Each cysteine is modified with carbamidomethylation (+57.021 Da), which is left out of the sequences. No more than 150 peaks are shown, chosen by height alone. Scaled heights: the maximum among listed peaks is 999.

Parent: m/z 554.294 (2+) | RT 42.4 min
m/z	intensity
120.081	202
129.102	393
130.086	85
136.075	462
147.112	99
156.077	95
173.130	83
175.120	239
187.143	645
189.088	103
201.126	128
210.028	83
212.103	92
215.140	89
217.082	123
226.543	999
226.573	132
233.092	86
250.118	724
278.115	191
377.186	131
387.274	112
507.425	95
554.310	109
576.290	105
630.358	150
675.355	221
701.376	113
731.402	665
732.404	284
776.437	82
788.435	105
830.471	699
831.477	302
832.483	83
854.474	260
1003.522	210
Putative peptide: NYVTQDVLR
P(correct): 99%
Lower-ranked matches: -
Calculated mass: 1106.5720 Da
Matched intensity: 48%
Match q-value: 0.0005
Measured neutral mass: 1106.573 Da
Order not shown by the fragments: N1-Y2, Q5-D6, V7-L8
Identified fragments: Y immonium (136.08) | internal VT-CO (173.13) | y1 (175.12) | internal VT (201.13) | a2 (250.12) | b2 (278.12) | b3 (377.19) | y3 (387.27) | y5 (630.36) | y6 (731.40) | y6 M+1 (732.40) | y7 (830.47) | y7 M+1 (831.48) | y7 M+2 (832.48)

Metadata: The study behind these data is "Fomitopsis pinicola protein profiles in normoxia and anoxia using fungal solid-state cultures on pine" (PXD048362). Species sampled: Fomitopsis pinicola. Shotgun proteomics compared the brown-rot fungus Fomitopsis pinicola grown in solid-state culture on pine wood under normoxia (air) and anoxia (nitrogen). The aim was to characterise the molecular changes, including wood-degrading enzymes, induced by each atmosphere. The proteins underwent trypsin digestion. Spectra from Orbitrap Exploris 480.